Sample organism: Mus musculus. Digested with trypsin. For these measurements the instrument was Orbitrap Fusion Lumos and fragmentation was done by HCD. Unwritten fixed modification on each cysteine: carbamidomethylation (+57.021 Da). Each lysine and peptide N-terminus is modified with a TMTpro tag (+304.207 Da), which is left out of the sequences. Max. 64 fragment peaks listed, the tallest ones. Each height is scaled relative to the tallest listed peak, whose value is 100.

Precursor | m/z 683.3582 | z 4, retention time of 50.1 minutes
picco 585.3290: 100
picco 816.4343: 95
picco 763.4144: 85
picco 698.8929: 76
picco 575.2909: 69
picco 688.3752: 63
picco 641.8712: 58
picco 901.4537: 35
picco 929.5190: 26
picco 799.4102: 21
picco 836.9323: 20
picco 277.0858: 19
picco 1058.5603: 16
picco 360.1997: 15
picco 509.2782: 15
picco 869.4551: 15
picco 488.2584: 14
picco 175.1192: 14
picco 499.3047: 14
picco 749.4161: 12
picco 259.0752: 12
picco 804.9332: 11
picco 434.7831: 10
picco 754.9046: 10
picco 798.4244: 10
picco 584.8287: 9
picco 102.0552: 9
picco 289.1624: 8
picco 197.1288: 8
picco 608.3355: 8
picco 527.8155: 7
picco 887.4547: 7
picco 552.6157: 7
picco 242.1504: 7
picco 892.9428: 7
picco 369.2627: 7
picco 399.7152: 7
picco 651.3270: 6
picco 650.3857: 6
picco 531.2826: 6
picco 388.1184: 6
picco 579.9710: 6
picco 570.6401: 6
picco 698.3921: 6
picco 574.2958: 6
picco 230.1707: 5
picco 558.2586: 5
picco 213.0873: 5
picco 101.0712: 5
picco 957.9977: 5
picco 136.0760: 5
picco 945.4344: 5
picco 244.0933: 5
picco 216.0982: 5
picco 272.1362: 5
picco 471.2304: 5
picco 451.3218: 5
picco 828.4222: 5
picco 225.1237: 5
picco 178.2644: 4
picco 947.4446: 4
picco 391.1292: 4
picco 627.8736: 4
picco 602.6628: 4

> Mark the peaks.
m/z 175.1192: y1 +R
m/z 289.1624: y2 +N
m/z 360.1997: y3 +A
m/z 488.2584: y4 +Q
m/z 575.2909: y5 +S
m/z 688.3752: y6 +L
m/z 816.4343: y7 +Q
m/z 929.5190: y8 +I
m/z 1058.5603: y9 +E
m/z 369.2627: b1++ +K
m/z 434.7831: b2++ +M
m/z 499.3047: b3++ +E
m/z 527.8155: b4++ +G
m/z 585.3290: b5++ +D
m/z 641.8712: b6++ +L
m/z 698.8929: b7++ +N
m/z 763.4144: b8++ +E
m/z 836.9323: b9++ +M[Oxidation]
m/z 901.4537: b10++ +E
m/z 957.9977: b11++ +I
m/z 272.1362: y2-NH3
m/z 471.2304: y4-NH3
m/z 558.2586: y5-NH3
m/z 798.4244: y7-H2O
m/z 799.4102: y7-NH3
m/z 399.7152: y7-H2O++
m/z 754.9046: b8-NH3++
m/z 828.4222: b9-NH3++
m/z 892.9428: b10-NH3++
m/z 216.0982: internal SQ
m/z 242.1504: internal IQ
m/z 244.0933: internal NE
m/z 259.0752: internal EM[Oxidation]-H2O
m/z 277.0858: internal EM[Oxidation]
m/z 391.1292: internal NEM[Oxidation]
m/z 101.0712: imm(Q)
m/z 102.0552: imm(E)

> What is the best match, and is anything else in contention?
KMEGDLNEM[Oxidation]EIQLSQANR, 0.99